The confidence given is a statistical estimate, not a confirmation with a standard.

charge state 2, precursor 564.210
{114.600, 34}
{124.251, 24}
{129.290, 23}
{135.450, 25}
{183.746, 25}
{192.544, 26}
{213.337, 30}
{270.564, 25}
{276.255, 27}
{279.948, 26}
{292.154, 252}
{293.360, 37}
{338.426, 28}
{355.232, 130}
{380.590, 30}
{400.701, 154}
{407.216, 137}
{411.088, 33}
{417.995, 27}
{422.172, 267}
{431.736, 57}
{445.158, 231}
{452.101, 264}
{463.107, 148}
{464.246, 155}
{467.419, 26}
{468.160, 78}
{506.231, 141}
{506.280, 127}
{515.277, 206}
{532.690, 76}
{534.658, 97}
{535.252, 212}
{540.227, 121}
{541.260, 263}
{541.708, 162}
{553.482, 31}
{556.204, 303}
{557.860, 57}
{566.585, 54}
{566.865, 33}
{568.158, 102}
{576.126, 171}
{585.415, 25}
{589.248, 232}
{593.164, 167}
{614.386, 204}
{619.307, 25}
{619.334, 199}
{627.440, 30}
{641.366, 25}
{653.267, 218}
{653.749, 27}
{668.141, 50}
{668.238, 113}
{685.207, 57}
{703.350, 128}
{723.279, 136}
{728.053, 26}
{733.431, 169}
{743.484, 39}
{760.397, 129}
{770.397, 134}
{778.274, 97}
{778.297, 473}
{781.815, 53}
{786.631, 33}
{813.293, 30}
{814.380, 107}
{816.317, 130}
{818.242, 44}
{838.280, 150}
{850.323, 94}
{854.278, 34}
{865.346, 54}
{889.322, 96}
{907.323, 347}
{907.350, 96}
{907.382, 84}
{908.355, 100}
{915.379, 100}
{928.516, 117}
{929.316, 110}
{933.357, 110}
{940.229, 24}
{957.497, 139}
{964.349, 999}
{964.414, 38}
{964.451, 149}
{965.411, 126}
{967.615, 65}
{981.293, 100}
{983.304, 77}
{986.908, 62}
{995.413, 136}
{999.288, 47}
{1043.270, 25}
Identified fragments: y3 422.172 | y6-H2O²⁺ 445.158 | y4 535.252 | b4 593.164 | y5 778.274 | y6-H2O 889.322 | y6 907.323 | y7 964.349 | b7 981.293
Top hit: YGEY(+79.97)IC(+57.02)DK, probability 99%
Backbone bonds with an ion: 6 of 7 | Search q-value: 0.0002 | Organism: Homo sapiens | Measured neutral mass: 1126.405 Da | Residues whose order the peaks leave open: C6-D7

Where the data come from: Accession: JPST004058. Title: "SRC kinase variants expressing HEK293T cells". Sample organism: Homo sapiens. Proteolysis was carried out with trypsin.